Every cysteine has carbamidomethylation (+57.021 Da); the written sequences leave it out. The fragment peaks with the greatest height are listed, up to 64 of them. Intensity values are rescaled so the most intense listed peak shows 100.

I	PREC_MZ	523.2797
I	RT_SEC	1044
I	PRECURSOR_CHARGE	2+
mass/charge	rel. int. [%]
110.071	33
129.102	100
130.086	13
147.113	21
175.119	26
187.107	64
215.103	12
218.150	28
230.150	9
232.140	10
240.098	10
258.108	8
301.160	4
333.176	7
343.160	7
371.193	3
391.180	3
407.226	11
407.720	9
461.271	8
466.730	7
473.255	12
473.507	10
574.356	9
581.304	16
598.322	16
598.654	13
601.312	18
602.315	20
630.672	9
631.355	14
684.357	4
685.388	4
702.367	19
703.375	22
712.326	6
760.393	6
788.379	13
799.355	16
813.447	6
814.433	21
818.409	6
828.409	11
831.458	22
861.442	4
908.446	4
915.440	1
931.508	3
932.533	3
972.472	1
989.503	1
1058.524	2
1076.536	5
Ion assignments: y(1)-H2O = 129.102, y(1)-NH3 = 130.086, y(1) = 147.113, a(2) = 187.107, b(2) = 215.103, y(2) = 218.150, y(3) = 333.176, b(3) = 343.160, internal-QEL = 371.193, y(7)-H2O++ = 407.226, y(7)-NH3++ = 407.720, y(4) = 461.271, y(5) = 574.356, y(6)-H2O = 685.388, y(7)-H2O = 813.447, y(7)-NH3 = 814.433, b(7) = 828.409, y(7) = 831.458
Putative peptide: DVQELKDAK, almost certain
Modified residues: none
Molecular formula: C44H76N12O17
Theoretical neutral mass: 1044.5451 Da
Precursor error: -0.3 ppm
Intensity explained: 50%
Backbone bonds with an ion: 7 of 8
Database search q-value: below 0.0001
From protein: Calmodulin-regulated spectrin-associated protein 1 (CAMSAP1, Q5T5Y3)
Precursor neutral mass: 1044.545 Da
Stretches of unproven order: D1-V2

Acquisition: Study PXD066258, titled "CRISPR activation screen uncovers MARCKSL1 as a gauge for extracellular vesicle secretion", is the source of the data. Sample organism: Homo sapiens. Protease for the digest: trypsin. Peptides were fragmented with HCD.